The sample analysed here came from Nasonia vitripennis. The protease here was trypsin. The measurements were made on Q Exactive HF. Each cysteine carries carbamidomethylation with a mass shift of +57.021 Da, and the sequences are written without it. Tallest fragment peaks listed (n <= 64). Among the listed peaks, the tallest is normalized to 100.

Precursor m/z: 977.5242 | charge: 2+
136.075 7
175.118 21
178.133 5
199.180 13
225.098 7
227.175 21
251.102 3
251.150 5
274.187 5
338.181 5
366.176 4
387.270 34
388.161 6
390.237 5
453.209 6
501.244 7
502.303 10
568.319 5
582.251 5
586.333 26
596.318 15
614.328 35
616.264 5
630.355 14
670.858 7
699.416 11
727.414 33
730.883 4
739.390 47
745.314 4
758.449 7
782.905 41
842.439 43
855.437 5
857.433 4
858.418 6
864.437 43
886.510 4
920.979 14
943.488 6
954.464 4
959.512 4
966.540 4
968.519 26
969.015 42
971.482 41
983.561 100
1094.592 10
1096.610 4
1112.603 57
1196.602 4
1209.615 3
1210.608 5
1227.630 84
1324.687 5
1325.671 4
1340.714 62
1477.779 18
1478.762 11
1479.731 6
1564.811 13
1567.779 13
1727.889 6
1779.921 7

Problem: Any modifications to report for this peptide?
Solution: No, there is none to report.

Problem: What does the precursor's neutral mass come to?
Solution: The neutral mass is 1953.034 Da, from (m/z − 1.00728) × 2.

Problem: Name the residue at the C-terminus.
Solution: The residue is arginine (R).

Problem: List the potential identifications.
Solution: ILYSHLDEPQKQDIVR
Confidence: 0.99

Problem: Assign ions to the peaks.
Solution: 136.075 is imm. Y; 175.118 is y1; 199.180 is a2; 225.098 is int(SH); 227.175 is b2; 251.102 is int(YS); 251.150 is int(HL); 274.187 is y2; 338.181 is int(SHL); 366.176 is int(HLD); 387.270 is y3; 388.161 is int(YSH); 390.237 is b3; 453.209 is int(SHLD); 501.244 is int(LYSH); 586.333 is a5; 596.318 is b5-H2O; 614.328 is b5; 630.355 is y5; 670.858 is y11++; 699.416 is a6; 727.414 is b6; 730.883 is y12-NH3++; 739.390 is y12++; 758.449 is y6; 782.905 is y13++; 842.439 is b7; 855.437 is y14-H2O++; 864.437 is y14++; 886.510 is y7; 920.979 is y15++; 943.488 is a8; 966.540 is y8-NH3; 968.519 is precursor-H2O++; 969.015 is precursor-NH3++; 971.482 is b8; 983.561 is y8; 1094.592 is y9-H2O; 1112.603 is y9; 1196.602 is b10; 1209.615 is y10-H2O; 1210.608 is y10-NH3; 1227.630 is y10; 1324.687 is b11; 1340.714 is y11; 1477.779 is y12; 1564.811 is y13; 1567.779 is b13; 1779.921 is b15

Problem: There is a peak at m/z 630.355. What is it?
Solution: The ion at m/z 630.355 is y5, corresponding to the last 5 residues (QDIVR), charge 1+.

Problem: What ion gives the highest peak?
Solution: You are looking at y8 at m/z 983.561, which corresponds to the last 8 residues (PQKQDIVR), charge 1+.

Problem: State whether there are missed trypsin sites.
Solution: 1; cleavage was missed after K11.

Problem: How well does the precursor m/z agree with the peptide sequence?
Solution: With a calculated m/z of 977.5233, the error comes to +1.0 ppm.